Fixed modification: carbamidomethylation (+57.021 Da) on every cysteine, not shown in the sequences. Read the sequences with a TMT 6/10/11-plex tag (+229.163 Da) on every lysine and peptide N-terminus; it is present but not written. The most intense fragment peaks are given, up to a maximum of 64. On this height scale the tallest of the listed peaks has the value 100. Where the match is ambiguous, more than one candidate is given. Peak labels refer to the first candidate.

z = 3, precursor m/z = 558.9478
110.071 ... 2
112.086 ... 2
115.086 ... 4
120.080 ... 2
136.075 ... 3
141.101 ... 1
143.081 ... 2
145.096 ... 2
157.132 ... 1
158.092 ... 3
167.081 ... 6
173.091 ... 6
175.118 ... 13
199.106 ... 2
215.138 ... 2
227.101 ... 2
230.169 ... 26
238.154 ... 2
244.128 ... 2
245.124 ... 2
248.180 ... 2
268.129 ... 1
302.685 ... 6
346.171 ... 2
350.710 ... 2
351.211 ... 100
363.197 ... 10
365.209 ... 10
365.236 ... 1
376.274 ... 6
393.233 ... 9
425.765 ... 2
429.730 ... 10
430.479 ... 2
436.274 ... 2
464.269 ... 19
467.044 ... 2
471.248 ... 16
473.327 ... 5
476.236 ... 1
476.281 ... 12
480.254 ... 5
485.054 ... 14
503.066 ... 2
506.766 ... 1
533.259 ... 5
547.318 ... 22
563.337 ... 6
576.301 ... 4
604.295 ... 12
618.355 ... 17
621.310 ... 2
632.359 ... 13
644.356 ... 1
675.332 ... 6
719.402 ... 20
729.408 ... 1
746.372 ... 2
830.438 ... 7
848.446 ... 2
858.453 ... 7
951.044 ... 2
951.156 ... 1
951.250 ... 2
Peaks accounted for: 175.118: y1 +R, 363.197: y3 +TS, 476.281: y4 +L, 547.318: y5 +A, 618.355: y6 +A, 719.402: y7 +T, 848.446: y8 +E, 393.233: b1 +Y, 464.269: b2 +A, 563.337: b3 +V, 158.092: y1-17, 245.124: y2-17, 346.171: y3-17, 830.438: y8-18, 632.359: b4-98, 729.408: b5-98, 858.453: b6-98, 365.236: a1, 436.274: a2, 244.128: internal TAA, 112.086: Imm-R-17, 136.075: Imm-Y, 230.169: cleaved tag
Top hit: YAVS(+79.97)PETAALTSR
Posterior probability: 99%
Lower-ranked matches: none close
PTMs: phosphorylation on S4
Calculated monoisotopic mass: 1673.8229 Da
Precursor mass error: -0.8 ppm
Intensity explained: 44%
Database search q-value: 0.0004
From protein: Uncharacterized protein (CHLRE_11g467582v5, A0A2K3D7C7)
Neutral mass: 1673.822 Da
Order taken from the database: S4-P5, T11-S12

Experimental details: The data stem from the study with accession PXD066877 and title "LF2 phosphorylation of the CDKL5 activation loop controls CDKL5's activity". The sample was taken from Chlamydomonas reinhardtii. Sample details: method: TMT 6-plex, Q Exactive Plus. Protein digestion was performed with trypsin. Fragmentation = HCD.